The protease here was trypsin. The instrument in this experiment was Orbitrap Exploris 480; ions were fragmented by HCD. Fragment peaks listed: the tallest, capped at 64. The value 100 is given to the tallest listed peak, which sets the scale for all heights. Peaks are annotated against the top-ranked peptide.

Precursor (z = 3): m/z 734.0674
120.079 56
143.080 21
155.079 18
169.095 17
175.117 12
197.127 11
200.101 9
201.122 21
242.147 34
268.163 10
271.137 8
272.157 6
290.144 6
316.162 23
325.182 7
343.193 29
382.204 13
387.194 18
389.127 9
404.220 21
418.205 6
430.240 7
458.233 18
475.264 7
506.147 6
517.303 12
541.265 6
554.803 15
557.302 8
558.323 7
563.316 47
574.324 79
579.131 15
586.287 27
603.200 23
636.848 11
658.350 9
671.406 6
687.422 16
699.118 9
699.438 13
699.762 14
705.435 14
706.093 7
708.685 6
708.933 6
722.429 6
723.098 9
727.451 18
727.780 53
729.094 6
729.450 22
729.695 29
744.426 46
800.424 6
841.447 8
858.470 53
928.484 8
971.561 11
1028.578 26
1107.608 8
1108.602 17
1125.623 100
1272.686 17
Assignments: y12 (1125.623); y6 (574.324); F immonium (120.079); y9 (858.470); y12(2+) (563.316); y8 (744.426); b3 (242.147); b4 (343.193); int(PAFAAQ) (586.287); y11 (1028.578); int(PAF) (316.162); b2 (143.080); y4 (404.220); int(VT) (201.122); int(PG) (155.079); int(PAFAA) (458.233); y4-17 (387.194); int(PA) (169.095); y12-17 (1108.602); y13 (1272.686); y12-17(2+) (554.803); int(PGLN) (382.204); y1 (175.117); y5 (517.303); y13(2+) (636.848); y10 (971.561); int(PGL) (268.163); int(AQ) (200.101); b7 (658.350); b10 (928.484); int(AAQ) (271.137); y6-17 (557.302); y12-18 (1107.608); y9-17 (841.447); b4-18 (325.182); b9 (800.424); int(AVT) (272.157); int(FAAQ) (418.205); int(AFA) (290.144)
Proposed peptides:
#1 AAVTPAFAAQFPGLNGLGLSAAR (prob. 0.99)
Modifications: none
Elemental formula: C100H158N28O28
Calculated mass: 2199.1800 Da
Precursor mass error: +0.2 ppm
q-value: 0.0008
Neutral mass: 2199.180 Da
Order not shown by the fragments: P5-F7, G16-L17, S20-A22